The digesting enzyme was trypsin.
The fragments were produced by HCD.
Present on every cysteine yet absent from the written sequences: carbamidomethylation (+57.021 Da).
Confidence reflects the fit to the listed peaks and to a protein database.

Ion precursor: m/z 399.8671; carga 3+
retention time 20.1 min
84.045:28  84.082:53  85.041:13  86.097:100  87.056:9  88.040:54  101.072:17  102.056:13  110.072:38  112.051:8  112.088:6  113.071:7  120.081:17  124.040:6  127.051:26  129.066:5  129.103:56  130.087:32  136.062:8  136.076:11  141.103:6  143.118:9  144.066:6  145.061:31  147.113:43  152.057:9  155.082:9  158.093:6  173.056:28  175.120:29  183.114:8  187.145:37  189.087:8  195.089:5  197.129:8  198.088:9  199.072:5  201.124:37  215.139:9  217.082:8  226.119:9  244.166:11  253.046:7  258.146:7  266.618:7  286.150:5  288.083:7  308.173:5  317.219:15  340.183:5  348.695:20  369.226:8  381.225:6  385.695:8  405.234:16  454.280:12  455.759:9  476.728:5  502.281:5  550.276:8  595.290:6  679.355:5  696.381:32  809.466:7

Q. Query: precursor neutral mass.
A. Using (m/z − 1.00728) × 3, the mass is 1196.579 Da.

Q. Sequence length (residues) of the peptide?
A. Its length is 11 residues.

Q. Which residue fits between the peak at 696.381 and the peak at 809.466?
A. gap=113.085; residue=leucine or isoleucine (L/I); residue mass=113.084

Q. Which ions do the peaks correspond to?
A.
  147.11 y1 +K
  317.22 y3 +GI
  454.28 y4 +H
  696.38 y6 +NQ
  348.70 y6 2+
  809.47 y7 +L
  405.23 y7 2+
  455.76 y8 2+ +T
  173.06 b2 +DG
  288.08 b3 +D
  129.10 y1-H2O
  130.09 y1-NH3
  679.36 y6-NH3
  340.18 y6-NH3 2+
  88.04 a1
  145.06 a2
  187.15 int(TL-CO)
  189.09 int(DT-CO)
  195.09 int(HG)
  197.13 int(TL-H2O)
  199.07 int(DT-H2O)
  215.14 int(TL)
  217.08 int(DT)
  308.17 int(HGI)
  84.05 immonium Q-NH3
  84.08 immonium K-NH3
  86.10 immonium L/I
  87.06 immonium N
  101.07 immonium Q
  110.07 immonium H

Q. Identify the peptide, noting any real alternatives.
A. DGDTLNQHGIK
Confidence: 99%

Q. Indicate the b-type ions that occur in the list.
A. b2 and b3.